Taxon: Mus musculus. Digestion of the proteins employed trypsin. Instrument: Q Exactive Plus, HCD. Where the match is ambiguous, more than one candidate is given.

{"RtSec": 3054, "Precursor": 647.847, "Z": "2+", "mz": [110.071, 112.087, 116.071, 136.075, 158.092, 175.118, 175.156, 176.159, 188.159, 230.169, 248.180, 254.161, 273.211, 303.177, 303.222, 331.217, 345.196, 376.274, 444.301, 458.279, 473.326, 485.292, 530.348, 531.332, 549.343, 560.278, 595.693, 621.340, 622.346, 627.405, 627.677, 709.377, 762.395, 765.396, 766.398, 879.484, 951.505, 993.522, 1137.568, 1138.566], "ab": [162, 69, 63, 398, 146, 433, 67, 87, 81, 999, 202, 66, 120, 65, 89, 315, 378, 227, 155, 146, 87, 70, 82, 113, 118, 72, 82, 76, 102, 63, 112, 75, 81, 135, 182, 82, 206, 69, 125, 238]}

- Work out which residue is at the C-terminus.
  Arginine (R)

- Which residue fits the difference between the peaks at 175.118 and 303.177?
  The observed gap, 128.059, agrees with the residue mass of glutamine (Q), 128.059.

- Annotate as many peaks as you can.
  175.12 (y1 +R), 303.18 (y2 +Q), 345.20 (b1 +(tmt)-D), 458.28 (b2 +L), 621.34 (b3 +Y), 765.40 (b5 +SG), 158.09 (y1-NH3), 112.09 (Imm-R-NH3), 136.08 (Imm-Y), 230.17 (tag ion)

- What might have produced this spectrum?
  1. (tmt)-DLYSGLNQR | 99%

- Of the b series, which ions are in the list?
  b1, b2, b3 and b5.

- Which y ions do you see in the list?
  y1 and y2.